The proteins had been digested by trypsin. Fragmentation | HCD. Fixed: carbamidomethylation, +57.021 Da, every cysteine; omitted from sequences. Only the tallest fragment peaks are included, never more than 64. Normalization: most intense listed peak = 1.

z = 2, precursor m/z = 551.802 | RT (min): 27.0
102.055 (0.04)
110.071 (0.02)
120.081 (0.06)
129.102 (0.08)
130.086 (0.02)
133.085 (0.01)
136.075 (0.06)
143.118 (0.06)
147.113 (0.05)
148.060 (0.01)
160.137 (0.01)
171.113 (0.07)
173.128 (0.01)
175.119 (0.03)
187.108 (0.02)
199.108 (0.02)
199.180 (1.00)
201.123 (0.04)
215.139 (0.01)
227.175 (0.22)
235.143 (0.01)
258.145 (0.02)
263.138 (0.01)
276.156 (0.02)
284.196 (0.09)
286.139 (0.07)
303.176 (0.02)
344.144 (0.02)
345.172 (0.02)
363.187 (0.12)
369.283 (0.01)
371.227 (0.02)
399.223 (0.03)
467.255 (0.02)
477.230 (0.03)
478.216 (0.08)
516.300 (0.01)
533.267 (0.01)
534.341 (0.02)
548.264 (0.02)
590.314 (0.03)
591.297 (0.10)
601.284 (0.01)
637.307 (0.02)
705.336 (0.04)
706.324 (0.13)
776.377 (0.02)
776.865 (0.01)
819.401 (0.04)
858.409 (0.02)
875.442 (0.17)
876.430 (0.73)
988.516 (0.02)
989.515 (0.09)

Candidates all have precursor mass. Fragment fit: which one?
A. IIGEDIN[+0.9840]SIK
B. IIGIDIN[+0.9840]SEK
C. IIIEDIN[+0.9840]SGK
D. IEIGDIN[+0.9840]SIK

B, peptide IIGIDIN[+0.9840]SEK.

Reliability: 0.99
Fragment assignments:
102.055 E immonium
129.102 y1-H2O
130.086 y1-NH3
143.118 int(IG-CO)
147.113 y1
171.113 int(IG)
199.180 a2
227.175 b2
258.145 y2-H2O
276.156 y2
284.196 b3
286.139 int(GID)
344.144 int(DIN[+0.9840])
345.172 y3-H2O
363.187 y3
399.223 int(IGID)
478.216 y4
591.297 y5
706.324 y6
819.401 y7
858.409 y8-H2O
876.430 y8
989.515 y9